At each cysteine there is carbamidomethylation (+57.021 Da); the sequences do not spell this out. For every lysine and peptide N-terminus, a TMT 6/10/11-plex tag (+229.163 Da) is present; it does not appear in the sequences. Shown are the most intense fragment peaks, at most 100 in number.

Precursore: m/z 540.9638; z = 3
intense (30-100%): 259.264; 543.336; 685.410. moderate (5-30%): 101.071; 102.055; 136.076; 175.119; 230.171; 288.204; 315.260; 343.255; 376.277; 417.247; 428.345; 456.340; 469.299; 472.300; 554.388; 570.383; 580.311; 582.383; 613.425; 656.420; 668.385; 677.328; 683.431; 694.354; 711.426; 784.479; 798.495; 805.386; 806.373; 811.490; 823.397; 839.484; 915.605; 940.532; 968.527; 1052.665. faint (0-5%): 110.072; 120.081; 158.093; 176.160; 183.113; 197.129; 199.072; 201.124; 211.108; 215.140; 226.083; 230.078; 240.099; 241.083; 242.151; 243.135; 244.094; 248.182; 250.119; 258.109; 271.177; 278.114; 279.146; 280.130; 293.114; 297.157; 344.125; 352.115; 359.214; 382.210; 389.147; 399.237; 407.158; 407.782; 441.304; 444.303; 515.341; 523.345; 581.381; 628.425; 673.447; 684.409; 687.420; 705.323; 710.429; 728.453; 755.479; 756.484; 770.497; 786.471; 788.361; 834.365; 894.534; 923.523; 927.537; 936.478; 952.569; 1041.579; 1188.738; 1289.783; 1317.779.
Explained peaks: 102.055 [immonium E]; 136.076 [immonium Y]; 158.093 [y1-NH3]; 175.119 [y1]; 215.140 [internal LE-CO]; 226.083 [internal EN-H2O]; 230.078 [internal ND]; 230.171 [cleaved tag]; 243.135 [internal LE]; 244.094 [internal EN]; 250.119 [internal NY-CO]; 271.177 [y2-NH3]; 278.114 [internal NY]; 288.204 [y2]; 293.114 [internal YE]; 315.260 [a1]; 343.255 [b1]; 389.147 [internal ENY-H2O]; 399.237 [y3-H2O]; 407.158 [internal ENY]; 417.247 [y3]; 428.345 [a2]; 456.340 [b2]; 570.383 [b3]; 580.311 [y4]; 668.385 [b4-NH3]; 677.328 [y5-NH3]; 685.410 [b4]; 694.354 [y5]; 770.497 [a5]; 798.495 [b5]; 805.386 [y6-H2O]; 806.373 [y6-NH3]; 823.397 [y6]; 927.537 [b6]; 936.478 [y7]; 1041.579 [b7]
Proposed peptides: {"LINDLENYELR": 0.99}
Molecular formula: C69[13C]4H118N17[15N]O23; Calculated monoisotopic mass: 1619.8722 Da; Precursor mass error: -1.6 ppm; Bond coverage: 10 of 10; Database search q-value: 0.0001; Protein match: Probable NADH-dependent butanol dehydrogenase 1 (yugJ, O05239); Taxon: Bacillus subtilis; Precursor neutral mass: 1619.870 Da; Order taken from the database: none

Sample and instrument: Organism(s): Bacillus subtilis PY79. Experimental condition: strain: PY79; material: mature spores; extract: high pH reversed-phase peptide fraction; fraction: 3. The peptides result from digestion with trypsin. Acquisition instrument: Orbitrap Fusion.